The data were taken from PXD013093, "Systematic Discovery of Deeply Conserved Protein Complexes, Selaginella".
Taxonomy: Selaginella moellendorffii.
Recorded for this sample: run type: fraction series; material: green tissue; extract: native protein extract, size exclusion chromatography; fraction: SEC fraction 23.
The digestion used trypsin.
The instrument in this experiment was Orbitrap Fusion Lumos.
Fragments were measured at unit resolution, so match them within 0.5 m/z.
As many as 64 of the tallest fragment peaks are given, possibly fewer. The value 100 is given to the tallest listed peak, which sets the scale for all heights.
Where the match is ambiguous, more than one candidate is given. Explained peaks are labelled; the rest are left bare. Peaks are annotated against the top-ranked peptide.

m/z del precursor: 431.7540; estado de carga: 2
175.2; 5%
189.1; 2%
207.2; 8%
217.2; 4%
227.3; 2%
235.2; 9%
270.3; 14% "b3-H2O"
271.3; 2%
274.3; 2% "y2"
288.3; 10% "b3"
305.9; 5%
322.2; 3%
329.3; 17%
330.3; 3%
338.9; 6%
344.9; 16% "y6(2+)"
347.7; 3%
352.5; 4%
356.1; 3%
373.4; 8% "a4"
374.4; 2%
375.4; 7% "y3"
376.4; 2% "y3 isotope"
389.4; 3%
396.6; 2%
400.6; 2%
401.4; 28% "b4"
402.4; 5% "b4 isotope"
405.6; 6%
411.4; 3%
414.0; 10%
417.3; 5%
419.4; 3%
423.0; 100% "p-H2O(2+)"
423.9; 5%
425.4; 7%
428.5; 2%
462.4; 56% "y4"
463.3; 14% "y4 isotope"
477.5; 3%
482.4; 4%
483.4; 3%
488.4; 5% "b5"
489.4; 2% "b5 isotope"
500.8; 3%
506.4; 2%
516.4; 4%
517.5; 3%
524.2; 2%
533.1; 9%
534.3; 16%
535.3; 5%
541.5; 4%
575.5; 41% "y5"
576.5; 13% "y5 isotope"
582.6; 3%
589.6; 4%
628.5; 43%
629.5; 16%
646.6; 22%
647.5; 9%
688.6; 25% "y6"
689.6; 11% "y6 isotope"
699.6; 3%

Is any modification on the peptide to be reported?
The answer is no.

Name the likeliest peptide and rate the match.
SSLISTVR [98%]

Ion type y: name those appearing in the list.
y2, y3, y4, y5 and y6.

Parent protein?
Acetyl-coenzyme A synthetase (SELMODRAFT_165668, D8QVV8), residues 598 to 605; number of other genes with the same peptide: 2.

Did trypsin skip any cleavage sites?
No, none.